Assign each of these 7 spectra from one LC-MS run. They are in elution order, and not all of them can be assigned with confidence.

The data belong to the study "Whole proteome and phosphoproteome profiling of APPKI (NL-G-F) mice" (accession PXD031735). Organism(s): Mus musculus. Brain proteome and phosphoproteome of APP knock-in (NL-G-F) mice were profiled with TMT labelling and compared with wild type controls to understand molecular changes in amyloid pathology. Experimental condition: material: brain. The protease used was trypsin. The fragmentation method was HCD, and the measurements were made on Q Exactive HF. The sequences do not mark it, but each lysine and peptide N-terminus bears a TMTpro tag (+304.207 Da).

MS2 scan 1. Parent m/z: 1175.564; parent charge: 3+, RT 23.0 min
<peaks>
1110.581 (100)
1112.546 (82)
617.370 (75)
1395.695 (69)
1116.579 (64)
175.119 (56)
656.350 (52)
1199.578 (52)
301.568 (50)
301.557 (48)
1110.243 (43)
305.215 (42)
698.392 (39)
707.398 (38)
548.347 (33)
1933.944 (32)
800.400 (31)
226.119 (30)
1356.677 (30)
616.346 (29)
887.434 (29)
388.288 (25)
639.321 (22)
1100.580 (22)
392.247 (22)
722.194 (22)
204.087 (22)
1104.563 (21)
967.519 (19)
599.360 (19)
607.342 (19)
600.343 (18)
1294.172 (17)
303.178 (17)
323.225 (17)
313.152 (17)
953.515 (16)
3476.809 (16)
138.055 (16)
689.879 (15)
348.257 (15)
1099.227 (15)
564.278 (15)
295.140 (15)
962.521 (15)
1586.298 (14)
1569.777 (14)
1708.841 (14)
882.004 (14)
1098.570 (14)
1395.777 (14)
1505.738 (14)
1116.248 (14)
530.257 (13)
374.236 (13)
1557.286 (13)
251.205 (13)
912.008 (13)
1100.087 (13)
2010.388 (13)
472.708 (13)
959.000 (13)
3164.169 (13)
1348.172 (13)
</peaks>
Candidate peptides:
#1 SRS(ph)PSQQRLS(ph)PQGQQPVSPQSGSPQQQR 0.95
Assignments:
ion	m/z
y10	1112.55
b3-H3PO4	617.37
y13	1395.70
y1	175.12
y5	656.35
y11	1199.58
whole tag	305.22
b2	548.35
y18	1933.94
y7	800.40
y25-H3PO4^2+	1356.68
y8	887.43
y5-NH3	639.32
b1	392.25
b8-H3PO4^2+	607.34
y2	303.18
internal PSQ	313.15
internal PSQ-H2O	295.14
y16	1708.84
y14-H2O	1505.74

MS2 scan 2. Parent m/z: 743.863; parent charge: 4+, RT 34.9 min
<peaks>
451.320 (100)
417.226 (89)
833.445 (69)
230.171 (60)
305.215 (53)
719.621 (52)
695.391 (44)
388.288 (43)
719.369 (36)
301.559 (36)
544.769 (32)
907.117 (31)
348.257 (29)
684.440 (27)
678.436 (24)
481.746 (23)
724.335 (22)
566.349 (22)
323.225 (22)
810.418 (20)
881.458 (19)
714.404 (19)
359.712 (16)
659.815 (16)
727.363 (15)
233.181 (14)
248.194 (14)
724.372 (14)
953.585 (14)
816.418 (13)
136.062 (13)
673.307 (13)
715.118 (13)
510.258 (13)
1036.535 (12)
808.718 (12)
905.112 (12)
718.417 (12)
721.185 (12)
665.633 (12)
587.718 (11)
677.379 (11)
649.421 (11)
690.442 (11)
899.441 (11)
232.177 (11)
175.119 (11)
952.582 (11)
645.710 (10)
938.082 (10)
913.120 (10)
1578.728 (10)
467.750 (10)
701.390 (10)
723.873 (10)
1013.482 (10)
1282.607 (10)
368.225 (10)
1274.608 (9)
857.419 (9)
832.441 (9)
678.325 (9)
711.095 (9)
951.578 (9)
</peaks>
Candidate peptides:
#1 GRAEDEGS(ph)TEEGGKADEDK 0.95
Assignments:
ion	m/z
y1	451.32
b5^2+	417.23
b5	833.45
whole tag	305.22
precursor-H3PO4^4+ isotope	719.62
y3	695.39
precursor-H3PO4^4+	719.37
b8-H3PO4^2+	544.77
b6^2+	481.75
b11-H3PO4^2+	724.34
y2	566.35
y4	810.42
y5	881.46
y8^2+	714.40
b4^2+	359.71
b10-H3PO4^2+	659.82
b5-NH3	816.42
b7^2+	510.26
b4	718.42
y3-H2O	677.38
b4-NH3	701.39

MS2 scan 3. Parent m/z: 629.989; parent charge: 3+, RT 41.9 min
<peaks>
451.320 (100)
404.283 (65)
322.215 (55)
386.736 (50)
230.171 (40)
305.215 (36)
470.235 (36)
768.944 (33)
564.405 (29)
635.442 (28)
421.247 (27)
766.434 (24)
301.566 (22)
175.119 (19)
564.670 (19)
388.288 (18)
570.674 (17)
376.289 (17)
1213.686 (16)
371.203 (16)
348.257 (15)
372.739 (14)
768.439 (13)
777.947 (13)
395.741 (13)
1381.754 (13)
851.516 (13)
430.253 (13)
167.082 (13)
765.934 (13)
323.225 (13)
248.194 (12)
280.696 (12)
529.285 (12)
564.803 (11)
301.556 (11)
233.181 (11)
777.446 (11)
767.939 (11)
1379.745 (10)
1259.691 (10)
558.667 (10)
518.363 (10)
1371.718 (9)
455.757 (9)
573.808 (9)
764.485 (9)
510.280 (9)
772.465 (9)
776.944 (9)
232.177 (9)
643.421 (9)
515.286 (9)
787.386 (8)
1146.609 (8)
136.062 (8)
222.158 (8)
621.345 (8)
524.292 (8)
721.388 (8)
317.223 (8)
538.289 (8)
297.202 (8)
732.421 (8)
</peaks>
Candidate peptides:
#1 VRT(ph)ES(ph)SEALK 0.95
Assignments:
ion	m/z
y1	451.32
b1	404.28
b3-H3PO4^2+	322.22
b4-H3PO4^2+	386.74
whole tag	305.22
b5-H3PO4^2+	470.24
y2	564.41
y3	635.44
a1	376.29
b3^2+	371.20
y5	851.52
b2^2+	280.70
y4	764.49
b4-H3PO4	772.47
b3-H3PO4	643.42

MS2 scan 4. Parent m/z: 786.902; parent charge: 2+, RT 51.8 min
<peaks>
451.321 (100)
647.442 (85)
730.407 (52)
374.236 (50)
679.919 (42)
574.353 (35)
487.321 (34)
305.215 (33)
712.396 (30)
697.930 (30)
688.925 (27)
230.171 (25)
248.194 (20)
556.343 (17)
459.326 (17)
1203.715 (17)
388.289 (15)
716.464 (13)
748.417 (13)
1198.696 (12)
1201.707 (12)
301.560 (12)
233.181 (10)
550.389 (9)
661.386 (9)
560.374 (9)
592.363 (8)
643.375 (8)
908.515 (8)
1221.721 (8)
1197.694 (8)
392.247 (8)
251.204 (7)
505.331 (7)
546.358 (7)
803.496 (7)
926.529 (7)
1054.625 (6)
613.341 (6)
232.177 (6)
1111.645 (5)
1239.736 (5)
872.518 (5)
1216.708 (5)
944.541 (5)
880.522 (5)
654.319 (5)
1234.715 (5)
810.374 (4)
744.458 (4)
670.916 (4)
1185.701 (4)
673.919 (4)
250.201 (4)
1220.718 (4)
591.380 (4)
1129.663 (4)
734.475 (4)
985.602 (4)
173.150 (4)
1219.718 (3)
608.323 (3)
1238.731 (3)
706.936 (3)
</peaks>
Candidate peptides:
#1 SLS(ph)SS(ph)PVK 0.80
#2 S(ph)LSSS(ph)PVK 0.10
#3 SLSS(ph)S(ph)PVK 0.05
The peaks do not settle the modification site.
Assignments (best match):
ion	m/z
y1	451.32
y3	647.44
b3-H3PO4	574.35
b2-H2O	487.32
whole tag	305.22
y4-H3PO4	716.46
y2	550.39
b4-H3PO4	661.39
b1	392.25
b2	505.33
y5-H3PO4	803.50
b3-H2O	654.32

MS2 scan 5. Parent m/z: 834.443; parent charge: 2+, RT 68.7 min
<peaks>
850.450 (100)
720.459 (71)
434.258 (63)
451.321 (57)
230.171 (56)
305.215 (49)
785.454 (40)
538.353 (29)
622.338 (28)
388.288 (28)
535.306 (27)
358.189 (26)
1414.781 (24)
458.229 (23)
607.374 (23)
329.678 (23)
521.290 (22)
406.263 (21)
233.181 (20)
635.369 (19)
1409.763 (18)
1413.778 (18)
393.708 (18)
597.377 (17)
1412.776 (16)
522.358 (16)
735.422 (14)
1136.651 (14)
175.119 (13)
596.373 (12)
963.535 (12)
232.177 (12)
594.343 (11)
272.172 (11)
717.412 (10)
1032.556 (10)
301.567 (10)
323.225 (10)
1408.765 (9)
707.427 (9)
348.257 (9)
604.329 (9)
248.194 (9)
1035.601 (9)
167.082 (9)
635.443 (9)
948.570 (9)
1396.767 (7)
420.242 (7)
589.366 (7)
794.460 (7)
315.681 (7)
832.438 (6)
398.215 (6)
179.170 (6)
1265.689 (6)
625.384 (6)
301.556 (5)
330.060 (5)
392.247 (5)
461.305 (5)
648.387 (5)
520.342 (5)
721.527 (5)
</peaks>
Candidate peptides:
#1 ETSLDIS(ph)SK 0.95
Assignments:
ion	m/z
b5	850.45
y4-H3PO4	720.46
b1	434.26
y1	451.32
whole tag	305.22
precursor-H3PO4^2+	785.45
y2	538.35
b3	622.34
b2	535.31
y5-H2O^2+	458.23
y3-H3PO4	607.37
a1	406.26
b4	735.42
y8-H3PO4	1136.65
b6	963.54
a3	594.34
b4-H2O	717.41
b7-H3PO4	1032.56
a4	707.43
b3-H2O	604.33
y7-H3PO4	1035.60
y6-H3PO4	948.57
b5-H2O	832.44
y2-H2O	520.34

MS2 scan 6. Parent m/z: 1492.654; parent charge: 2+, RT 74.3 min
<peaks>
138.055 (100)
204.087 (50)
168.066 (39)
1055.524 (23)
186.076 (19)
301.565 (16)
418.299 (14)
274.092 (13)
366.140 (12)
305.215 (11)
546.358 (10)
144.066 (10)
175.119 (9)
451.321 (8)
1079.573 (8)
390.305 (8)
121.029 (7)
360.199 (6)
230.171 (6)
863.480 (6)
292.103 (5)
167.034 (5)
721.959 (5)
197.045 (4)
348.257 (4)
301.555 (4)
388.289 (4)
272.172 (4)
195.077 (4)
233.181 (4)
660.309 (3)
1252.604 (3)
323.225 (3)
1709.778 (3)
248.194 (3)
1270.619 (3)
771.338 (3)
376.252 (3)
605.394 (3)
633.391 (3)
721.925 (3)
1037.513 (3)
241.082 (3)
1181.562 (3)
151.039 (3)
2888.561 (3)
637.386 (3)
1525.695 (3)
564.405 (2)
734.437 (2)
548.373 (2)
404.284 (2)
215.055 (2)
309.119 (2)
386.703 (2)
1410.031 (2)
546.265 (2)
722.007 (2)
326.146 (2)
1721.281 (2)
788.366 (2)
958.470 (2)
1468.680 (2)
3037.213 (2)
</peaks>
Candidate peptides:
#1 LQSTEFS(ph)PSGSEAGS(ph)PGLQNGEGQR 0.90
#2 LQSTEFS(ph)PSGS(ph)EAGSPGLQNGEGQR 0.05
The peaks do not settle the modification site.
Assignments (best match):
ion	m/z
y10	1055.52
b1	418.30
whole tag	305.22
b2	546.36
y1	175.12
b7-H3PO4	1079.57
a1	390.31
y3	360.20
b5	863.48
y6	660.31
y13-H3PO4	1252.60
y18-H3PO4	1709.78
y7-NH3	771.34
a3	605.39
b3	633.39
y10-H2O	1037.51
y12-H3PO4	1181.56
y16-H3PO4	1525.70
b4	734.44
y5	546.27
y7	788.37
y9	958.47
y15-H3PO4	1468.68

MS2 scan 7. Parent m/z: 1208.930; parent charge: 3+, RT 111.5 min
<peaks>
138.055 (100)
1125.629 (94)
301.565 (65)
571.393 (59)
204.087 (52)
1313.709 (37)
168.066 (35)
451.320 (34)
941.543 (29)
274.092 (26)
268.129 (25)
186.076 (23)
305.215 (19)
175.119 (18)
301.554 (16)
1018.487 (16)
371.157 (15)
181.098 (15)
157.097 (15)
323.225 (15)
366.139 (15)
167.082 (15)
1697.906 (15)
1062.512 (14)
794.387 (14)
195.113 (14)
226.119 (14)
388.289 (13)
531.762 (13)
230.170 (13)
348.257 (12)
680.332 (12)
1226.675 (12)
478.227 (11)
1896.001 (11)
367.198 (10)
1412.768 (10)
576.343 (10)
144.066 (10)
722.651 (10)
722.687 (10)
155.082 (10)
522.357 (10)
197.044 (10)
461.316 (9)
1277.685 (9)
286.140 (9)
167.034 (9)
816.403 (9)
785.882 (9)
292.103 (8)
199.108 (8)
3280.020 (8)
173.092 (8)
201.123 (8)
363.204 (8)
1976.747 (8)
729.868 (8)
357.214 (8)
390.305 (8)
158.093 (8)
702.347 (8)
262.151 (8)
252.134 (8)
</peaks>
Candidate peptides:
#1 RDTSS(ph)NDINGGVEPTPSTVSTPSPSADLLGLR 0.40
#2 RDTS(ph)SNDINGGVEPTPSTVSTPSPSADLLGLR 0.35
#3 RDT(ph)SSNDINGGVEPTPSTVSTPSPSADLLGLR 0.20
The peaks do not settle the modification site.
Assignments (best match):
ion	m/z
y11	1125.63
y5	571.39
y13	1313.71
y9	941.54
internal GVE-H2O	268.13
whole tag	305.22
y1	175.12
internal PSAD	371.16
y17	1697.91
b7-H3PO4	1062.51
b7-H3PO4^2+	531.76
y12	1226.68
y19	1896.00
y14	1412.77
b2	576.34
b1	461.32
internal GVE	286.14
b13-H3PO4^2+	816.40
y1-NH3	158.09
b11-H3PO4^2+	702.35